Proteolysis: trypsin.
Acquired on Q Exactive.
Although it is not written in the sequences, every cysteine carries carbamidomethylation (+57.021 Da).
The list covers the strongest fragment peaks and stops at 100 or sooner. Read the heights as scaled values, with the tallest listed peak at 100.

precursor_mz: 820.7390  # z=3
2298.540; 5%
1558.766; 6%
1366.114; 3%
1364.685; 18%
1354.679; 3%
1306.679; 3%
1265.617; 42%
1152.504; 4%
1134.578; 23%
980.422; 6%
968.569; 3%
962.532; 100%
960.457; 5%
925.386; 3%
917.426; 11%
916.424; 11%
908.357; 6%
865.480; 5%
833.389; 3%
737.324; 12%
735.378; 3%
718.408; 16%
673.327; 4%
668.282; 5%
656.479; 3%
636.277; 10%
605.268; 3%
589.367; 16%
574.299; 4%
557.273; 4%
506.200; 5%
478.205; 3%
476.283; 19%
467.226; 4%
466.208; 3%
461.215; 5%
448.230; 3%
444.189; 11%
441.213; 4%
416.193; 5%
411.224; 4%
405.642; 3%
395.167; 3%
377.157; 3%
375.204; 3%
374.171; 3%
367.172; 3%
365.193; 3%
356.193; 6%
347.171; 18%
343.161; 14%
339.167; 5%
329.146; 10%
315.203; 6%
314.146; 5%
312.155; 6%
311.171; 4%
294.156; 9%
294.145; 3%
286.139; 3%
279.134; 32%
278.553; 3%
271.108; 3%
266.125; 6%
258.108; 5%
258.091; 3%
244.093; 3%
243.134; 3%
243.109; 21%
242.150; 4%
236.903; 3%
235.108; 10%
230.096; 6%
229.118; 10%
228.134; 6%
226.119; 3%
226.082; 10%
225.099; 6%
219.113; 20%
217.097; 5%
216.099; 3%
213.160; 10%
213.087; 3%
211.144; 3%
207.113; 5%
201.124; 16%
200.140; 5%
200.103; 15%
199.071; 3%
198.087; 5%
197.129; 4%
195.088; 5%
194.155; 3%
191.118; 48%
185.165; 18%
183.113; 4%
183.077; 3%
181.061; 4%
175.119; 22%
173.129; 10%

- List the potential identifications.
  FAQNIQEAGHVMGDPFEISTLR [confident]

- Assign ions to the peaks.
  173.129 is IS-CO internal; 175.119 is y1; 183.113 is IS-H2O internal; 191.118 is a2; 195.088 is GH internal; 200.103 is AQ internal; 200.140 is NI-CO internal; 201.124 is IS internal; 213.087 is DP internal; 219.113 is b2; 228.134 is NI internal; 242.150 is IQ internal; 243.109 is QN internal; 243.134 is EI internal; 258.108 is QE internal; 266.125 is AGH internal; 294.156 is GHV internal; 314.146 is AQN internal; 329.146 is QEA internal; 347.171 is b3; 356.193 is QNI internal; 365.193 is AGHV internal; 374.171 is PFE internal; 395.167 is EAGH internal; 444.189 is b4-NH3; 461.215 is b4; 476.283 is y4; 557.273 is b5-NH3; 574.299 is b5; 589.367 is y5; 718.408 is y6; 865.480 is y7; 962.532 is y8; 1134.578 is y10; 1265.617 is y11; 1364.685 is y12; 1558.766 is y14

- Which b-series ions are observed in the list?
  b2, b3, b4 and b5.

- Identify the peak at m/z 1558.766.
  At m/z 1558.766 the ion is y14, which denotes the last 14 residues (GHVMGDPFEISTLR), charge 1+.

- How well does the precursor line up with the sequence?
  Against the calculated m/z of 820.7374, the error is +2.0 ppm.